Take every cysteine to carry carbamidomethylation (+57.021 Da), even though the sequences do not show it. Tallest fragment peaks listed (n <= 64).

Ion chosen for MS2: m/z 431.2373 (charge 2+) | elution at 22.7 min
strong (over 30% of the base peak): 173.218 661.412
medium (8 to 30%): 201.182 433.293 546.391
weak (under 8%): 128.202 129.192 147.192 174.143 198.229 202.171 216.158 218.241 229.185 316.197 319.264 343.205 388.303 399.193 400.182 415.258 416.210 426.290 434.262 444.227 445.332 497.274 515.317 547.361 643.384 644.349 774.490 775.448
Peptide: SLDINTAK, probability 60% or something else, probability 40%
Observed mass: 860.460 Da
Interpreted peaks:
- y4-17, 416.210

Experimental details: Sample details: run type: standard. Fragmentation: HCD. Source: synthetic peptides.